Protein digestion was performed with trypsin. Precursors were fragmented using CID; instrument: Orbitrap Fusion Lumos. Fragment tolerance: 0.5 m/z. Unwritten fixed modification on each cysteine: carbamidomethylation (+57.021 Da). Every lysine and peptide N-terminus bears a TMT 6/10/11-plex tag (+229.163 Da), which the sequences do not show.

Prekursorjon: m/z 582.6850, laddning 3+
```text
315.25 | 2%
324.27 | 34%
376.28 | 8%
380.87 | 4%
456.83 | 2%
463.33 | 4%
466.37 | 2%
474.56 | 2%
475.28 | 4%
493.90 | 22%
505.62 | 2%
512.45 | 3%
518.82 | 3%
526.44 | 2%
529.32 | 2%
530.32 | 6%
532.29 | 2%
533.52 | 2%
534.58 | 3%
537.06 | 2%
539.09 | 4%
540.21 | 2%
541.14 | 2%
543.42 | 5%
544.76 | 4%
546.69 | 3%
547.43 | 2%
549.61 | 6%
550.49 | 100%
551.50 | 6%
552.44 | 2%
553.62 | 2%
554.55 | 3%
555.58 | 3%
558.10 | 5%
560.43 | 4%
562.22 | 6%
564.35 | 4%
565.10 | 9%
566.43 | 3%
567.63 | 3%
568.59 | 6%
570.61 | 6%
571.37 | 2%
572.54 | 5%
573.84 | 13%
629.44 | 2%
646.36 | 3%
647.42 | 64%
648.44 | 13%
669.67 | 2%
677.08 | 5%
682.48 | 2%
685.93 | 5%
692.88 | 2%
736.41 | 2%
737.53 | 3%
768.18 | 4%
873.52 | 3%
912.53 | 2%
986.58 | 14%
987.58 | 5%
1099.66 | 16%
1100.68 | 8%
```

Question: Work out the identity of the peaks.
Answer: y4^2+ = 324.27, y1 = 376.28, y2 = 463.33, b8^2+ = 493.90, b3 = 543.42, b9^2+ or y3 = 550.49, y4-18 = 629.44, y4 = 647.42, y4 iso1 = 648.44, b12^2+ = 685.93, b8 = 986.58, b9 = 1099.66, b9 iso1 = 1100.68

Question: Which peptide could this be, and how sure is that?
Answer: LSLSEGGLIPSSK
How sure: 0.99
Lower-ranked matches: n/a

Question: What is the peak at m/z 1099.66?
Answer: The peak at m/z 1099.66 belongs to b9, i.e. the first 9 residues (LSLSEGGLI), charge 1+.

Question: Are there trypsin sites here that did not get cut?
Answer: Zero missed sites.